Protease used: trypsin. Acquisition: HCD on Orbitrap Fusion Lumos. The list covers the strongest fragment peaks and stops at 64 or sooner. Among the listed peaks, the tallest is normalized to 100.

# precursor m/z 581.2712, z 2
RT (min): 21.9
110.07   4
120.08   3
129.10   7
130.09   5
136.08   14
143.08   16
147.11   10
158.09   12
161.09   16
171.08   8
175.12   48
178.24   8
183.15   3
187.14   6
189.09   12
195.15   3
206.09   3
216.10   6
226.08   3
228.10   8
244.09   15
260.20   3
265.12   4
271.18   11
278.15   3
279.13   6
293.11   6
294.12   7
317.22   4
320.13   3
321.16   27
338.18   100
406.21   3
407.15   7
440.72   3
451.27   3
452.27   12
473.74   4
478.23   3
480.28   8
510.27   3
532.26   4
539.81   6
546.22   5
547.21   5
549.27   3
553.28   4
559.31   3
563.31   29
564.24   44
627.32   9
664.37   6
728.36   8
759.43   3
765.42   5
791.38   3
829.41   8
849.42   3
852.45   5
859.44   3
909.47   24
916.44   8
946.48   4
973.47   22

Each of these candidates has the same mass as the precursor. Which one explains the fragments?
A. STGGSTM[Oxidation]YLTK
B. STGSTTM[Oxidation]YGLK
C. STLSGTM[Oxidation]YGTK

Answer: B

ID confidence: very likely
Annotation:
ion	m/z
y1-H2O	129.10
y1-NH3	130.09
immonium Y	136.08
y1	147.11
a2	161.09
b2-H2O	171.08
b2	189.09
b3-H2O	228.10
y2	260.20
y3	317.22
y7-H2O++	406.21
y9-H2O++	478.23
y4	480.28
y5	627.32
y6-CH4SO	664.37
y6	728.36
y7-CH4SO	765.42
y7	829.41
y8-CH4SO	852.45
y9-CH4SO	909.47
y8	916.44
y9	973.47